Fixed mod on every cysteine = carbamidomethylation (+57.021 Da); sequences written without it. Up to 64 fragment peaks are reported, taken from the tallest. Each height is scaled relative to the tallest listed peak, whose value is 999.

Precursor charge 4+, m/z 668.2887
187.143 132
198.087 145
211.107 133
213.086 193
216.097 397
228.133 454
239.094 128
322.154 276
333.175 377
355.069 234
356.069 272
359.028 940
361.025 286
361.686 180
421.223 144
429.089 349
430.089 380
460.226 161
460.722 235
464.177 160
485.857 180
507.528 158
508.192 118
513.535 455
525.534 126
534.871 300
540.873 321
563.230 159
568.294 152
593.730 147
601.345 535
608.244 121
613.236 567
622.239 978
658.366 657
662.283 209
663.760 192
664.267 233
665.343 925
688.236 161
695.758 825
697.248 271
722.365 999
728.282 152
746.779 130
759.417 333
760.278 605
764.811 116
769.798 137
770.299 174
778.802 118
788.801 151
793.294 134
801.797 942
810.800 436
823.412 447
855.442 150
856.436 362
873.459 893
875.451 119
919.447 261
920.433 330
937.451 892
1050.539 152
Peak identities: 322.154 = y_2 +M[Oxidation]R, 421.223 = y_3 +V, 568.294 = y_4 +F, 665.343 = y_5 +P, 333.175 = y_5^2, 722.365 = y_6 +G, 361.686 = y_6^2, 823.412 = y_7 +T, 937.451 = y_8 +N, 1050.539 = y_9 +I, 228.133 = b_2 +VQ, 662.283 = b_5 +HCH, 593.730 = b_10^2, 622.239 = b_11^2 +G, 695.758 = b_12^2 +M[Oxidation], 464.177 = b_12^3, 760.278 = b_13^2 +E, 810.800 = b_14^2 +T, 540.873 = b_14^3, 601.345 = y_5-64, 658.366 = y_6-64, 759.417 = y_7-64, 873.459 = y_8-64, 919.447 = y_8-18, 920.433 = y_8-17, 460.226 = y_8-18^2, 460.722 = y_8-17^2, 508.192 = b_4-17, 613.236 = b_11-18^2, 801.797 = b_14-18^2, 198.087 = internal NT-18, 216.097 = internal NT
Best match: VQHCHYCGGSGM[Oxidation]ETINTGPFVM[Oxidation]R, confident
Formula: C110H168N34O36S4; Matched intensity: 67%; Cleavages seen: 14 of 22; Species: Homo sapiens; Observed mass: 2669.126 Da; Residues whose order the peaks leave open: V1-Q2, H3-H5, Y6-S10, M22-R23

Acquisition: Sample species: Homo sapiens. The mass spectrometer used for acquisition was Q Exactive.